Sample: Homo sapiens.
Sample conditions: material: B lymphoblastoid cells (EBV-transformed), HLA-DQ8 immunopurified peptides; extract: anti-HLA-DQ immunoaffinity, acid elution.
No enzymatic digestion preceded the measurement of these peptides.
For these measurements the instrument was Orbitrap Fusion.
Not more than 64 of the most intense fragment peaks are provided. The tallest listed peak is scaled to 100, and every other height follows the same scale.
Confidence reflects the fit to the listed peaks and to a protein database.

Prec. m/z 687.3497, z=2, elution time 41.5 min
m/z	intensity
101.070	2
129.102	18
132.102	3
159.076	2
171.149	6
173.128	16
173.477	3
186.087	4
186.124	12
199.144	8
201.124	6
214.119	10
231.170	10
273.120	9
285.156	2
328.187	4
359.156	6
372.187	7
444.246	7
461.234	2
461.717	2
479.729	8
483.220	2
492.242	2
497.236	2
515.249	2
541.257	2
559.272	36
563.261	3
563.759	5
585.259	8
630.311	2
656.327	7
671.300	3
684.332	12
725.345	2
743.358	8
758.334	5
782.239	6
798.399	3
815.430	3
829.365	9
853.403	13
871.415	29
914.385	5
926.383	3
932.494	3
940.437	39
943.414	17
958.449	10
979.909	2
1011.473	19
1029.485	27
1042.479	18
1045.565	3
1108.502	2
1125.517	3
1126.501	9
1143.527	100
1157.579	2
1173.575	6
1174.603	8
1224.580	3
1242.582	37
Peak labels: 1143.53 b11, 940.44 b9-H2O, 559.27 b5, 871.42 b8, 1029.49 b10, 1011.47 b10-H2O, 173.13 a2, 853.40 b8-H2O, 186.12 int. NV-CO, 958.45 b9, 231.17 y2, 214.12 int. NV, 1126.50 b11-NH3, 273.12 int. SAN, 479.73 b9++, 743.36 b7, 585.26 int. PSQSAN, 656.33 b6, 444.25 b4, 372.19 int. SANV, 1173.58 y11, 359.16 int. KDD, 201.12 b2, 563.76 b11-NH3++, 328.19 y3-NH3, 186.09 int. AN, 1224.58 b12-H2O, 1125.52 b11-H2O, 798.40 y8-NH3, 815.43 y8, 132.10 y1, 563.26 b11-H2O++, 725.35 b7-H2O, 101.07 immonium Q, 159.08 int. SA, 541.26 b5-H2O, 515.25 b10++, 285.16 int. ANV
Best match: SLKDDPSQSANVL (confidence 0.99)
Chemical formula: C57H96N16O23; Calculated monoisotopic mass: 1372.6834 Da; Error: +1.0 ppm; Intensity explained: 71%; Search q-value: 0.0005; Protein: Immunoglobulin G-binding protein A (spa, P38507); Organism: Staphylococcus aureus